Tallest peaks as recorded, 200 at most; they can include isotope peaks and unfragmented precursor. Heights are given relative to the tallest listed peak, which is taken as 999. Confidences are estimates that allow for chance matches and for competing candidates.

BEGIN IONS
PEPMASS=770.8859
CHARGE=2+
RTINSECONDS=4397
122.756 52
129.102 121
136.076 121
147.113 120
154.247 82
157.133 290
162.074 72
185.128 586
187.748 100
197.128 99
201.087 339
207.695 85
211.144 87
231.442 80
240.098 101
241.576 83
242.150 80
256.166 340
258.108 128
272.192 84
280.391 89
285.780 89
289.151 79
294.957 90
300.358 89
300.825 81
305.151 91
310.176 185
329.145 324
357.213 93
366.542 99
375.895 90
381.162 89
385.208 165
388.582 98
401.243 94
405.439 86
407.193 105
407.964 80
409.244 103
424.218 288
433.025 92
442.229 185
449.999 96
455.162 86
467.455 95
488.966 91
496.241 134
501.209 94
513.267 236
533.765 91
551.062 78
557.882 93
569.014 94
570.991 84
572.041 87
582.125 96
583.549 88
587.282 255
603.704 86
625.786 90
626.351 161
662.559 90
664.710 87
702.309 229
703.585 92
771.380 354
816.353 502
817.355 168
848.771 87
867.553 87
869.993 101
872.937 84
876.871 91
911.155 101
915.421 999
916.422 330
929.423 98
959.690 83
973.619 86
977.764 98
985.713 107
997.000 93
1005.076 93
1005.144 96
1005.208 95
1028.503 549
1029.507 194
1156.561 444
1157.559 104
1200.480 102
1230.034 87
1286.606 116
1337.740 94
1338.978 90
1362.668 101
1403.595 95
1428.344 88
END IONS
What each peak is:
* 147.113 = y1 +K
* 310.176 = y2 +Y
* 424.218 = y3 +N
* 587.282 = y4 +Y
* 702.309 = y5 +D
* 816.353 = y6 +N
* 915.421 = y7 +V
* 1028.503 = y8 +I
* 1156.561 = y9 +Q
* 185.128 = b2 +LA
* 256.166 = b3 +A
* 385.208 = b4 +E
* 513.267 = b5 +Q
* 626.351 = b6 +I
* 129.102 = y1-18
* 407.193 = y3-17
* 496.241 = b5-17
* 157.133 = a2
* 357.213 = a4
* 201.087 = internal AE
* 240.098 = internal EQ-18
* 242.150 = internal QI
* 258.108 = internal EQ
* 329.145 = internal AEQ
* 442.229 = internal AEQI
* 136.076 = immonium Y
* 817.355 = y6 iso1
* 916.422 = y7 iso1
* 1029.507 = y8 iso1
* 1157.559 = y9 iso1
Suggested sequence: LAAEQIVNDYNYK
Probability correct: 99%
Runners-up: nothing close
Modified residues: none
Calculated monoisotopic mass: 1539.7569 Da
Share of listed intensity explained: 55%
Species: Chlamydomonas reinhardtii
Measured neutral mass: 1539.757 Da
Order taken from the database: L1-A2

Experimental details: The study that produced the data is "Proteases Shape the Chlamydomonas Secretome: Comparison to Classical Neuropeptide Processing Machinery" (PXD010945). organism=Chlamydomonas reinhardtii. Sample details: material: soluble secretome of mating gametes; extract: SDS-PAGE gel slice, tryptic digest. The enzyme used for digestion was trypsin. The data come from Orbitrap Fusion.